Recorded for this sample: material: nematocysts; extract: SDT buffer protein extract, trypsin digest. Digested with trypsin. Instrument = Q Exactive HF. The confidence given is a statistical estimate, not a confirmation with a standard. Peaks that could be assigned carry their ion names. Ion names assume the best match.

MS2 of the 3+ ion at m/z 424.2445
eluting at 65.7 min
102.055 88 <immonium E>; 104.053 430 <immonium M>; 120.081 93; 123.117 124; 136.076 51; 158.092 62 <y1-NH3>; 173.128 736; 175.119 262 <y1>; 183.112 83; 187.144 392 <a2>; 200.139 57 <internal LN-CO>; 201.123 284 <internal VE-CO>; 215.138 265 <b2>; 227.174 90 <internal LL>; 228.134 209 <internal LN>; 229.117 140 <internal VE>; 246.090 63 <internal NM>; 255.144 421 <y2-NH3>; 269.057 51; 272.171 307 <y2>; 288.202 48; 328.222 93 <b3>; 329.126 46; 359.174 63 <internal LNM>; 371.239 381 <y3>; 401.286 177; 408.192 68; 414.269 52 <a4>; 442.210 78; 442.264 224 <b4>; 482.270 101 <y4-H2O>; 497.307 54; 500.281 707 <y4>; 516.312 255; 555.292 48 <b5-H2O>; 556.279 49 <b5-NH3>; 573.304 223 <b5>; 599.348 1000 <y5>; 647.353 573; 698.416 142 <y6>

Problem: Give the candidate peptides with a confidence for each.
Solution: TLLNMVVEVPR 99%

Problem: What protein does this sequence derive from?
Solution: Inorganic pyrophosphatase (LOC116288228, A0A6P8HE66, Actinia tenebrosa), residues 80 to 90.

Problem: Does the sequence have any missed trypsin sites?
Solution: Count: 0.

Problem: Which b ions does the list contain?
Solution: b2, b3, b4 and b5.